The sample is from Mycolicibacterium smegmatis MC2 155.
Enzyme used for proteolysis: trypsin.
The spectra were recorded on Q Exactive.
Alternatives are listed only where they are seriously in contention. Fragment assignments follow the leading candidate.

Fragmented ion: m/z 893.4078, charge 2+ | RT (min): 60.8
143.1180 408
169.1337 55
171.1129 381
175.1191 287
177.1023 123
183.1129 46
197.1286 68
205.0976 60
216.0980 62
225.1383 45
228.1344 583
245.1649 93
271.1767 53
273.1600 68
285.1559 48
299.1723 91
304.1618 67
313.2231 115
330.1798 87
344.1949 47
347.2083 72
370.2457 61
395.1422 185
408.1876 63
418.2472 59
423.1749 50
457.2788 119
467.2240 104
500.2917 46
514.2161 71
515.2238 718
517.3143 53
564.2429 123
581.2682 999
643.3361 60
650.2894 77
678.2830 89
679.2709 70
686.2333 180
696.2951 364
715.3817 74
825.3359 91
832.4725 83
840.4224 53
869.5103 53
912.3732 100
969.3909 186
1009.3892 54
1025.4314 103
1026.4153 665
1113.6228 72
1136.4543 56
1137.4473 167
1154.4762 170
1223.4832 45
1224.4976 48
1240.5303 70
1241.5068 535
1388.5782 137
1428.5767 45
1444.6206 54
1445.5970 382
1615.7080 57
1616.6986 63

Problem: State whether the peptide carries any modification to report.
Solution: Yes, list deamidation on N13.

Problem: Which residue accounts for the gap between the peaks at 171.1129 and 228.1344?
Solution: The gap is 57.0215, which matches glycine (G), residue mass 57.0215.

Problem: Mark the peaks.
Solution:
175.1191	y1 +R
304.1618	y2 +E
467.2240	y3 +Y
581.2682	y4 +N
696.2951	y5 +N[+0.9840]
825.3359	y6 +E
912.3732	y7 +S
969.3909	y8 +G
1026.4153	y9 +G
1154.4762	y10 +Q
1241.5068	y11 +S
1388.5782	y12 +F
1445.5970	y13 +G
1615.7080	y15 +GL
171.1129	b2 +AV
228.1344	b3 +G
564.2429	y4-NH3
678.2830	y5-H2O
679.2709	y5-NH3
1009.3892	y9-NH3
1136.4543	y10-H2O
1137.4473	y10-NH3
1223.4832	y11-H2O
1428.5767	y13-NH3
143.1180	a2
177.1023	internal-GF-CO
205.0976	internal-GF
216.0980	internal-SQ
1616.6986	y15 isotope

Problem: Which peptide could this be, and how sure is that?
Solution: AVGLGFSQGGSEN[+0.9840]NYER (very strong, 98%)

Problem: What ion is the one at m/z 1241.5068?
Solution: At m/z 1241.5068 the ion is y11, which denotes the last 11 residues (SQGGSENNYER), charge 1+.

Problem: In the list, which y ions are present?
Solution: y1, y2, y3, y4, y5, y6, y7, y8, y9, y10, y11, y12, y13 and y15.

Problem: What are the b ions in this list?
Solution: b2 and b3.